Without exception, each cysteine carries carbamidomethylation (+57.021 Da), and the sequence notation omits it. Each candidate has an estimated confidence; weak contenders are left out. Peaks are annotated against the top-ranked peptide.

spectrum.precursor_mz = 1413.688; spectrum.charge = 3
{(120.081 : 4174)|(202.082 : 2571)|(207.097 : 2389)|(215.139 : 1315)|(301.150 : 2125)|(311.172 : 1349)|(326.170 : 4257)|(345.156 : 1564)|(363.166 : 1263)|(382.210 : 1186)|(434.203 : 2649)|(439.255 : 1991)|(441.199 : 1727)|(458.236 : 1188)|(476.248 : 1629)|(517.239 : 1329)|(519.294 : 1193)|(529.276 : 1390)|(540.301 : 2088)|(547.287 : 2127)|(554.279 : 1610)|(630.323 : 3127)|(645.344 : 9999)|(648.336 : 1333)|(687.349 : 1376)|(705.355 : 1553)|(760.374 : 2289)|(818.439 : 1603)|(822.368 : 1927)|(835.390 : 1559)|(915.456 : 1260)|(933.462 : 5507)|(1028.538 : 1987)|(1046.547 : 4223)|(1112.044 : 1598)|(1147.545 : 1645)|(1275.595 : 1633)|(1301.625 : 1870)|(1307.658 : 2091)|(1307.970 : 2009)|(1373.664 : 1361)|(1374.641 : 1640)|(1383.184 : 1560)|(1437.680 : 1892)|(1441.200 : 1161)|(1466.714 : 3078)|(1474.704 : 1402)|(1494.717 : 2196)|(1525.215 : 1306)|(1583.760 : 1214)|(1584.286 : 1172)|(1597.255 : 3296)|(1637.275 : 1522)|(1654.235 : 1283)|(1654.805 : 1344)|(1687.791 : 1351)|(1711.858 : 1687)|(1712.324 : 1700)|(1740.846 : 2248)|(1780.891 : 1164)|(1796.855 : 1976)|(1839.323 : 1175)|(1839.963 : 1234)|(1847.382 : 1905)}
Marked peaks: y_4 (547.287), y_26²⁺ (1383.184), y_32²⁺ (1740.846), b_2 +SN (202.082), b_3 +V (301.150), b_13 (1474.704), y_4-H2O (529.276), y_26-NH3²⁺ (1374.641), y_28-NH3²⁺ (1525.215), b_16-NH3 (1796.855), imm(F) (120.081)
Hits: {"SNVFDPVSLDVWDPLEGFPFSTANAGESSAIANTRVDWK": "about even"}

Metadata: Recorded for this sample: material: tempeh; extract: SDS lysate, S-Trap tryptic peptides. Proteolysis was carried out with trypsin. Run on Orbitrap Exploris 480, fragmented with HCD.